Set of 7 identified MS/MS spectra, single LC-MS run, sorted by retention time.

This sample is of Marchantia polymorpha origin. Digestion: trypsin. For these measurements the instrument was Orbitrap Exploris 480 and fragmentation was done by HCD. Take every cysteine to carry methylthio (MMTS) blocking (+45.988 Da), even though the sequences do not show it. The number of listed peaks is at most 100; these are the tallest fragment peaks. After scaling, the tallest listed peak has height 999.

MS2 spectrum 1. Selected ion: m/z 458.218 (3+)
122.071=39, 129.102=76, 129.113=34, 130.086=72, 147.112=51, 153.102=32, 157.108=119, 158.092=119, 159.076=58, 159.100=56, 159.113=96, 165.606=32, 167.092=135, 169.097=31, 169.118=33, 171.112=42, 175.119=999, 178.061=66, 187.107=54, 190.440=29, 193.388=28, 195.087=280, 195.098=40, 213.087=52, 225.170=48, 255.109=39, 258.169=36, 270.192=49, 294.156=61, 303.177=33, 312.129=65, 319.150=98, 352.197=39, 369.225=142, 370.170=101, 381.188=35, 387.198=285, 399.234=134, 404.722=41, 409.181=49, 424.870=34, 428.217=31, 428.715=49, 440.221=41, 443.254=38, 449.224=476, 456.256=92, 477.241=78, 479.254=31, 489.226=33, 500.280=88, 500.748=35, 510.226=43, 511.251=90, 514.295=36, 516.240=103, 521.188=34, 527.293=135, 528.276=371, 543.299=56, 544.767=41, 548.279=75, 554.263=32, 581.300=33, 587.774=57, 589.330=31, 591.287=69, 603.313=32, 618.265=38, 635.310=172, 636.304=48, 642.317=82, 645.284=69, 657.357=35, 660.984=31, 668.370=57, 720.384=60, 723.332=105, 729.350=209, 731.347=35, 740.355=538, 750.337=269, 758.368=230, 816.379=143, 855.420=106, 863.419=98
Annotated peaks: 175.119 is y1 +R; 303.177 is y2 +Q; 477.241 is y4 +SS; 548.279 is y5 +A; 635.310 is y6 +S; 750.337 is y7 +N[Deamidated]; 863.419 is y8 +I; 500.748 is y9^2+ +H; 587.774 is y11^2+ +SS; 636.304 is y12^2+ +P; 510.226 is b5; 157.108 is y1-18; 158.092 is y1-17; 171.112 is a2; 312.129 is internal SSH; 409.181 is internal PSSH; 129.113 is R immonium
Suggested sequence: TPSSHIN[Deamidated]SASSQR, probability 0.99
Chemical formula: C54H89N19O23; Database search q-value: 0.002; Neutral mass: 1371.632 Da

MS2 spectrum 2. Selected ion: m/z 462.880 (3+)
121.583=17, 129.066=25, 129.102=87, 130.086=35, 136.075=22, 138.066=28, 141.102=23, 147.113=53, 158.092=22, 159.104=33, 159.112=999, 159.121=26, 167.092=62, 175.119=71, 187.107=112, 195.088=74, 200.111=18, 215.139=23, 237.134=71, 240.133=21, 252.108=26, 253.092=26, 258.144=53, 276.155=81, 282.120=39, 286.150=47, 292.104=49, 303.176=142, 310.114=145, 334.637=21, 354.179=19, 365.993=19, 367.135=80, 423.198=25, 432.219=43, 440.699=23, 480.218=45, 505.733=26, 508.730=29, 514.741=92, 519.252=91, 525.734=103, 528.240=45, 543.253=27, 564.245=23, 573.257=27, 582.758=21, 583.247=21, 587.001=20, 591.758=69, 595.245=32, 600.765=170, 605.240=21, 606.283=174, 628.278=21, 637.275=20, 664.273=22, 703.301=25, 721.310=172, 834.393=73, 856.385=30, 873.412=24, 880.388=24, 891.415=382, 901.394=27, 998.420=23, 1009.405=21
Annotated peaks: 175.119 is y1 +R; 303.176 is y2 +Q; 432.219 is y3 +E; 519.252 is y4 +S; 606.283 is y5 +S; 721.310 is y6 +D; 834.393 is y7 +I; 891.415 is y8 +G; 514.741 is y9^2+ +H; 543.253 is y10^2+ +G; 600.765 is y11^2+ +N[Deamidated]; 187.107 is b2 +SV; 158.092 is y1-17; 286.150 is y2-17; 703.301 is y6-18; 873.412 is y8-18; 505.733 is y9-18^2+; 591.758 is y11-18^2+; 159.112 is a2; 167.092 is internal GH-28; 195.088 is internal GH; 252.108 is internal GHG; 310.114 is internal N[Deamidated]GH; 367.135 is internal N[Deamidated]GHG; 423.198 is internal HGID
Suggested sequence: SVN[Deamidated]GHGIDSSEQR, probability 0.90
Chemical formula: C54H87N19O24; Species: Marchantia polymorpha; Neutral mass: 1385.618 Da

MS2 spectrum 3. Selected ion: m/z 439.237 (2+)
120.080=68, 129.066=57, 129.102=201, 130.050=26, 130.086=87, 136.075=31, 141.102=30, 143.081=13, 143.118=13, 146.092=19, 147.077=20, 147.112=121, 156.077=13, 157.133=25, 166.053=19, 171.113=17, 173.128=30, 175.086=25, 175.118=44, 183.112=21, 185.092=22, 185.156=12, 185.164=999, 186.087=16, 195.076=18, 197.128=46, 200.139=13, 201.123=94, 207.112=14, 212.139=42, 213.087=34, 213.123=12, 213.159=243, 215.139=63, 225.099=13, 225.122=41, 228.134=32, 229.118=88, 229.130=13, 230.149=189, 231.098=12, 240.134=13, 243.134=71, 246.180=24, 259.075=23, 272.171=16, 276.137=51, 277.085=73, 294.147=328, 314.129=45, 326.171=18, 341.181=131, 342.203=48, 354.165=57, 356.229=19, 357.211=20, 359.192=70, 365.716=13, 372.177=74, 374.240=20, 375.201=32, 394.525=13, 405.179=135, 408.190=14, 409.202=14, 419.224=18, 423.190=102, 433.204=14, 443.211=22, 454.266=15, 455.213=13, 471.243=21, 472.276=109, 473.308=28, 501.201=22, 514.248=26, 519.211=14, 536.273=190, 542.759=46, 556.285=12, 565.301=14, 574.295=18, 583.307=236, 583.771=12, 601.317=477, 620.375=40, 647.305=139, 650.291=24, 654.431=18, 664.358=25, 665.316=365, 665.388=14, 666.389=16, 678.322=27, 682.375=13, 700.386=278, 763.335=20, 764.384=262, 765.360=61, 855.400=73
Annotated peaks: 147.112 is y1 +K; 294.147 is y2 +M[Oxidation]; 423.190 is y3 +E; 536.273 is y4 +L; 665.316 is y5 +E; 764.384 is y6 +V; 213.159 is b2 +IV; 342.203 is b3 +E; 129.102 is y1-18; 130.086 is y1-17; 230.149 is y2-64; 276.137 is y2-18; 359.192 is y3-64; 405.179 is y3-18; 472.276 is y4-64; 601.317 is y5-64; 647.305 is y5-18; 700.386 is y6-64; 185.164 is a2; 201.123 is internal VE-28; 215.139 is internal EL-28; 225.122 is internal EL-18; 229.118 is internal VE; 243.134 is internal EL; 259.075 is internal EM[Oxidation]-18; 277.085 is internal EM[Oxidation]; 354.165 is internal ELE-18; 372.177 is internal ELE; 471.243 is internal VELE; 519.211 is internal ELEM[Oxidation]
Suggested sequence: IVELEM[Oxidation]K, probability 0.99
Chemical formula: C38H68N8O13S; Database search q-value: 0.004; Species: Marchantia polymorpha; Neutral mass: 876.459 Da

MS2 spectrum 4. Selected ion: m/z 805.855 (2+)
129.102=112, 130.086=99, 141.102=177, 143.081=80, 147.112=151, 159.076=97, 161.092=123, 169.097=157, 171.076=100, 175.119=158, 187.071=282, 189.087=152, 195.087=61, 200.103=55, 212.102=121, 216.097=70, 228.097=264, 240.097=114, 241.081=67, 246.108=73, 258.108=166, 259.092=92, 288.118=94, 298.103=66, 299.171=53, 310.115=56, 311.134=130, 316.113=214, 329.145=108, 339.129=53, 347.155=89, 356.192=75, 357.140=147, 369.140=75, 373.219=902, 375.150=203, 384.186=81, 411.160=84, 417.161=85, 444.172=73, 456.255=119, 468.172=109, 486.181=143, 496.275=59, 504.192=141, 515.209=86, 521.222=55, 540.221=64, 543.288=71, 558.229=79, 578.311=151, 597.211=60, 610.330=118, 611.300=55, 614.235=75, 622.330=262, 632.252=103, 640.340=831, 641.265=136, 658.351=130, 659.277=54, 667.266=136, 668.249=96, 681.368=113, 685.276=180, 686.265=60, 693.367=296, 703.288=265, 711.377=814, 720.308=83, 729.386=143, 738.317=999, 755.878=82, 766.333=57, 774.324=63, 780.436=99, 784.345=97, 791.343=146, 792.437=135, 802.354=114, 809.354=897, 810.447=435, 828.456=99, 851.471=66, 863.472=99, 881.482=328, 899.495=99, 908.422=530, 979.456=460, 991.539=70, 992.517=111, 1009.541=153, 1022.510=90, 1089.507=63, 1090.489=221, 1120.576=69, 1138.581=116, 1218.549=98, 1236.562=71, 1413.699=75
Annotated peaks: 175.119 is y1 +R; 373.219 is y3 +PT; 641.265 is y5 +ST[Phospho]; 738.317 is y6 +P; 809.354 is y7 +A; 908.422 is y8 +V; 979.456 is y9 +A; 1236.562 is y11 +EQ; 189.087 is b2 +ST; 246.108 is b3 +G; 375.150 is b4 +E; 504.192 is b5 +E; 632.252 is b6 +Q; 703.288 is b7 +A; 802.354 is b8 +V; 356.192 is y3-17; 456.255 is y4-98; 543.288 is y5-98; 640.340 is y6-98; 720.308 is y6-18; 711.377 is y7-98; 791.343 is y7-18; 810.447 is y8-98; 881.482 is y9-98; 1009.541 is y10-98; 1089.507 is y10-18; 1090.489 is y10-17; 1138.581 is y11-98; 1218.549 is y11-18; 171.076 is b2-18; 228.097 is b3-18; 357.140 is b4-18; 486.181 is b5-18; 614.235 is b6-18; 685.276 is b7-18; 686.265 is b7-17; 784.345 is b8-18; 161.092 is a2; 347.155 is a4; 141.102 is internal AP-28; 159.076 is internal TG; 169.097 is internal AP; 187.071 is internal GE; 200.103 is internal QA; 240.097 is internal EQ-18; 241.081 is internal EE-18; 258.108 is internal EQ; 259.092 is internal EE; 288.118 is internal TGE; 298.103 is internal GEE-18; 299.171 is internal QAV; 311.134 is internal EQA-18; 316.113 is internal GEE; 329.145 is internal EQA; 417.161 is internal TGEE; 444.172 is internal GEEQ
Suggested sequence: STGEEQAVAPST[Phospho]PTR, probability 0.90 / STGEEQAVAPS[Phospho]TPTR, probability 0.05
Chemical formula: C62H104N19O29P; Neutral mass: 1609.695 Da

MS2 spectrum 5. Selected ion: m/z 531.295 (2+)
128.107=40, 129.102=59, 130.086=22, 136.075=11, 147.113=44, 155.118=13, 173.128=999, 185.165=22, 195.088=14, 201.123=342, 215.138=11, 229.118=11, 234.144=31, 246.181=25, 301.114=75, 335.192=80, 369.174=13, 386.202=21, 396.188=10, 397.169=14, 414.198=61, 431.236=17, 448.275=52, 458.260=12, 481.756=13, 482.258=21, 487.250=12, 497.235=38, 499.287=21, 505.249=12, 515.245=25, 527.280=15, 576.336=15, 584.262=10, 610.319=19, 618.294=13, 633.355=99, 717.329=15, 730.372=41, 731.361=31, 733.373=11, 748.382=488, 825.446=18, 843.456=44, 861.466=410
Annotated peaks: 147.113 is y1 +K; 234.144 is y2 +S; 335.192 is y3 +T; 448.275 is y4 +L; 576.336 is y5 +Q; 633.355 is y6 +G; 748.382 is y7 +N[Deamidated]; 861.466 is y8 +I; 431.236 is y8^2+; 201.123 is b2 +TV; 129.102 is y1-18; 130.086 is y1-17; 730.372 is y7-18; 731.361 is y7-17; 843.456 is y8-18; 173.128 is a2; 215.138 is internal LT; 229.118 is internal IN[Deamidated]; 301.114 is internal N[Deamidated]GQ; 414.198 is internal IN[Deamidated]GQ
Suggested sequence: TVIN[Deamidated]GQLTSK, probability 0.99
Chemical formula: C45H80N12O17; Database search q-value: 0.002; Species: Marchantia polymorpha; Neutral mass: 1060.575 Da

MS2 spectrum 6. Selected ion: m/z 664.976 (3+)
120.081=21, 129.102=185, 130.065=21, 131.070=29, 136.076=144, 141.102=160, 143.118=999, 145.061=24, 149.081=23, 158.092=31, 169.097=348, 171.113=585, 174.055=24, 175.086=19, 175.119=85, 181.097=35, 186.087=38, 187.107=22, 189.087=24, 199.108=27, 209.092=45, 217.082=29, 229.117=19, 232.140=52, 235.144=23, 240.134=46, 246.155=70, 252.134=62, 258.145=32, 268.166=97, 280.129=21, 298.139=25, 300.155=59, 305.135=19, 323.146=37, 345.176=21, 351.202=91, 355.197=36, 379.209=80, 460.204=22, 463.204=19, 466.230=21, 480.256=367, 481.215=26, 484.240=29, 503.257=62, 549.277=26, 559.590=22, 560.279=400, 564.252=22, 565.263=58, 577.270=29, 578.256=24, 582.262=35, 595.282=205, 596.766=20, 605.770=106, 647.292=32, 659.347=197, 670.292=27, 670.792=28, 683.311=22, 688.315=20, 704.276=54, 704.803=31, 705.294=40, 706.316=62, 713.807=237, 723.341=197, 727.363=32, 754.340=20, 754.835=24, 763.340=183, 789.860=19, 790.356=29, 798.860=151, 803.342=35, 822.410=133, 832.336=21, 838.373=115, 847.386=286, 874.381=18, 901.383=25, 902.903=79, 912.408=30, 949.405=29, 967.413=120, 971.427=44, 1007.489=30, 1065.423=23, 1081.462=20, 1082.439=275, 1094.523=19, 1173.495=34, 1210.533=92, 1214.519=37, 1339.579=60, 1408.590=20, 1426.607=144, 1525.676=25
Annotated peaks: 175.119 is y1 +R; 232.140 is y2 +G; 379.209 is y3 +F; 480.256 is y4 +T; 595.282 is y5 +N[Deamidated]; 723.341 is y6 +Q; 838.373 is y7 +D; 967.413 is y8 +E; 1082.439 is y9 +D; 1210.533 is y10 +K; 605.770 is y10^2+; 1339.579 is y11 +E; 670.292 is y11^2+; 1426.607 is y12 +S; 713.807 is y12^2+; 1525.676 is y13 +V; 763.340 is y13^2+; 798.860 is y14^2+ +A; 847.386 is y15^2+ +P; 565.263 is y15^3+; 171.113 is b2 +AV; 300.155 is b3 +E; 158.092 is y1-17; 577.270 is y5-18; 578.256 is y5-17; 706.316 is y6-17; 949.405 is y8-18; 596.766 is y10-18^2+; 1408.590 is y12-18; 704.803 is y12-18^2+; 705.294 is y12-17^2+; 754.340 is y13-18^2+; 754.835 is y13-17^2+; 789.860 is y14-18^2+; 902.903 is y16-18^2+; 901.383 is b17-17^2+; 143.118 is a2; 141.102 is internal PA-28; 169.097 is internal PA; 187.107 is internal VS; 189.087 is internal SE-28; 217.082 is internal SE; 229.117 is internal VE; 240.134 is internal EK-18; 258.145 is internal EK; 268.166 is internal PAV; 280.129 is internal EPA-18; 298.139 is internal EPA; 345.176 is internal SEK; 355.197 is internal PAVS; 460.204 is internal SEKD; 484.240 is internal PAVSE; 120.081 is F immonium; 670.792 is y11^2+ isotope; 790.356 is y14-18^2+ isotope
Suggested sequence: AVEPAVSEKDEDQN[Deamidated]TFGR, probability 0.99
Chemical formula: C83H129N23O34; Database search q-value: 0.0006; Neutral mass: 1991.906 Da

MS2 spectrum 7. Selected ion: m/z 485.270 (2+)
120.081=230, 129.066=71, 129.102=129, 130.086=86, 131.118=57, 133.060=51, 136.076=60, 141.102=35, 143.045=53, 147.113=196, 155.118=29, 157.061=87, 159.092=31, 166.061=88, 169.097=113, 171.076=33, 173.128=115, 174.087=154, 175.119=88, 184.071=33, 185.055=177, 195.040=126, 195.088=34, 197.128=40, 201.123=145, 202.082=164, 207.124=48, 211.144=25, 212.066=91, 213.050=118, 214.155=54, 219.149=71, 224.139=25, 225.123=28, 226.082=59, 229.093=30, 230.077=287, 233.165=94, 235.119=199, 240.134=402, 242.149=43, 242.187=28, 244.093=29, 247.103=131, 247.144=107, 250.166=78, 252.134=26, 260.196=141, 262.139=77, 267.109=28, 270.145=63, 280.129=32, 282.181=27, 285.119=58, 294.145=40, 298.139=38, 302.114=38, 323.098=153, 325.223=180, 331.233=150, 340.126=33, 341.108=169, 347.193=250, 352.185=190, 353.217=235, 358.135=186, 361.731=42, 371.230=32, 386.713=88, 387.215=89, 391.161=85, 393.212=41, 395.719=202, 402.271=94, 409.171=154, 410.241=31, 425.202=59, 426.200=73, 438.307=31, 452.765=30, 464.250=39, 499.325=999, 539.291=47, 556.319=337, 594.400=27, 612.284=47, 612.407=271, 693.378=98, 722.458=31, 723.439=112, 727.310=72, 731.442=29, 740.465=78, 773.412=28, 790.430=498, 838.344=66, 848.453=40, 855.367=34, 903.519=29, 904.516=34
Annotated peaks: 147.113 is y1 +K; 260.196 is y2 +L; 331.233 is y3 +A; 402.271 is y4 +A; 499.325 is y5 +P; 250.166 is y5^2+; 612.407 is y6 +L; 740.465 is y7 +Q; 230.077 is b2 +DN; 358.135 is b3 +Q; 129.102 is y1-18; 130.086 is y1-17; 242.187 is y2-18; 723.439 is y7-17; 212.066 is b2-18; 213.050 is b2-17; 340.126 is b3-18; 341.108 is b3-17; 202.082 is a2; 240.134 is internal PAA; 282.181 is internal LPA; 353.217 is internal LPAA; 410.241 is internal QLPA
Suggested sequence: DNQLPAALK, probability 0.99
Chemical formula: C42H72N12O14; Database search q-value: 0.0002; Neutral mass: 968.525 Da